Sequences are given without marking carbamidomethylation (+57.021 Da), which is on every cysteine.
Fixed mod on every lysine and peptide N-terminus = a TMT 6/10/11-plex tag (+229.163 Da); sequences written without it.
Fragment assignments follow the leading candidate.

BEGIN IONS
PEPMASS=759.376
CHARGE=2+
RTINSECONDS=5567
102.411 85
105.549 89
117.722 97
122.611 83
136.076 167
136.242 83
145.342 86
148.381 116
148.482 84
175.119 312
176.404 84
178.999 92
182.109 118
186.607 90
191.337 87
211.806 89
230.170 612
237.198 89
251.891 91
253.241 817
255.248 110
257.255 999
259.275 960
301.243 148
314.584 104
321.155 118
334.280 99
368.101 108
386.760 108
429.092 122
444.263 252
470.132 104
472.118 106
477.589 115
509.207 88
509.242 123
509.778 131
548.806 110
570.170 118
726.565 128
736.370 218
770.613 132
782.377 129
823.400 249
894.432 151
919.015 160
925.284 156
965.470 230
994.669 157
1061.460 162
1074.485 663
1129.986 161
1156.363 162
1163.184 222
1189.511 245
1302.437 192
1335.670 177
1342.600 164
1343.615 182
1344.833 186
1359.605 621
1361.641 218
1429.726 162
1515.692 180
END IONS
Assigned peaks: y1 +R at 175.12 | y7 at 782.38 | y9 +YE at 1074.49 | y10 +D at 1189.51 | b2 +VD at 444.26 | b4 +YE at 736.37 | b5 +S at 823.40 | b6 +A at 894.43 | b7 +A at 965.47 | b10 +SQY at 1343.62 | y2-NH3 at 321.16 | a1 at 301.24 | Y immonium at 136.08 | intact tag at 230.17
Peptide candidates:
  VDYESAASQYR: very high
Modifications: only the fixed ones | Calculated monoisotopic mass: 1516.7361 Da | Matched intensity: 29% | From protein: SEL1 protein (MGAL_10B075634, A0A8B6CM89) | Protein's organism: Mytilus galloprovincialis

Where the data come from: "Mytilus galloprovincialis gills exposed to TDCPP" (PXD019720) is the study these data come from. The origin of the sample is Mytilus galloprovincialis. The sample: run type: fraction series; material: gills; mixed conditions: control, solvent control (acetone) and TDCPP 10 µg/L at 7 and 28 days; extract: high pH reversed-phase peptide fraction; fraction: fraction 2. Proteins were digested with trypsin. Tandem mass spectra were obtained on LTQ Orbitrap Elite.